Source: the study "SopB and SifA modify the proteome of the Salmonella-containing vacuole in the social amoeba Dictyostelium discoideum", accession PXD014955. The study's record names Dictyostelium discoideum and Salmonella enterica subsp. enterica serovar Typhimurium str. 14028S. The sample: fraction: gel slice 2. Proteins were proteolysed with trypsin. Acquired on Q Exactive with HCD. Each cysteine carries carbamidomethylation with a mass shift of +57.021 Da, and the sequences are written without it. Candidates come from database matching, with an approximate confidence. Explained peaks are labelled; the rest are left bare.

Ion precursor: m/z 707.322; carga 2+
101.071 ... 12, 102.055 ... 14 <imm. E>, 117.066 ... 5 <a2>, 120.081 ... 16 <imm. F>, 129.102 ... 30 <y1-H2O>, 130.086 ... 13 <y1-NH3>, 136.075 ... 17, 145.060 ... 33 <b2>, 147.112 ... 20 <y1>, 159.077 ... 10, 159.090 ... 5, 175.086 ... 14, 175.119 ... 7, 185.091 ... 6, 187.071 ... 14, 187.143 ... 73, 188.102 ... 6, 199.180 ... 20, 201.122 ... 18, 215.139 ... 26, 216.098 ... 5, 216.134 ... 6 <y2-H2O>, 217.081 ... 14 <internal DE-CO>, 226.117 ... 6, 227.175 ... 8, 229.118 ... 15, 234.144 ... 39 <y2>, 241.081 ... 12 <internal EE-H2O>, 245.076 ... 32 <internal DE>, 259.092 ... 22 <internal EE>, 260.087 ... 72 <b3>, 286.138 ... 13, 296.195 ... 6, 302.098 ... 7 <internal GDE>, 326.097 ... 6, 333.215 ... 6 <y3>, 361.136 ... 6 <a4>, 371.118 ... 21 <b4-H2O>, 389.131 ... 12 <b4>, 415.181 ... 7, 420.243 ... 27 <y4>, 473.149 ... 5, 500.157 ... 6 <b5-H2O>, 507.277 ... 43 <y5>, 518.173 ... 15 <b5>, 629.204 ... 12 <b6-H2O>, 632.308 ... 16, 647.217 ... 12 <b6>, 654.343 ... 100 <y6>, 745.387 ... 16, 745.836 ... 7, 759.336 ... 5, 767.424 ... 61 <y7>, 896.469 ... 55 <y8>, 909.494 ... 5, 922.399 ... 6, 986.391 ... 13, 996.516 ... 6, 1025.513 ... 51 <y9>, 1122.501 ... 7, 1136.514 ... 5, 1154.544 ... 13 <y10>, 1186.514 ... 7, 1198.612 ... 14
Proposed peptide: SGDEEEIFSSVSK [99%]
Molecular formula: C59H92N14O26 | Calculated mass: 1412.6307 Da | Explained intensity: 65% | Bonds covered: 11 of 12 | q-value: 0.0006 | Organism: Dictyostelium discoideum